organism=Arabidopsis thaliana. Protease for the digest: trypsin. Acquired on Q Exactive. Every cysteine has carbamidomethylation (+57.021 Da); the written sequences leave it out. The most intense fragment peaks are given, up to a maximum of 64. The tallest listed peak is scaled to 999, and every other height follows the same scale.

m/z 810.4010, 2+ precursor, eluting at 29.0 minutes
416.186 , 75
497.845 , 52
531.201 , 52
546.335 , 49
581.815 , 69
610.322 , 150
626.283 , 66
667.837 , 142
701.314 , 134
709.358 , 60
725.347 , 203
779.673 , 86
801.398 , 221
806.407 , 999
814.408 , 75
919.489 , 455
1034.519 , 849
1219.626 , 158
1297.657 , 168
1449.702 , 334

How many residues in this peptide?
14 amino acid residues.

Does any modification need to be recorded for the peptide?
No, nothing to report.

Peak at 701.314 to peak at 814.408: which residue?
The gap comes to 113.094. The residue that fits is leucine or isoleucine (L/I), residue mass 113.084.

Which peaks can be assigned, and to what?
y(9)++: 581.82
y(10)++: 610.32
y(11)++: 667.84
b(7): 701.31
y(5): 709.36
y(12)++: 725.35
precursor-H2O++: 801.40
y(6): 806.41
b(8): 814.41
y(7): 919.49
y(8): 1034.52
y(10): 1219.63
y(12): 1449.70

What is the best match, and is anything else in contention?
GIDDGKDLPEEYLR [very high]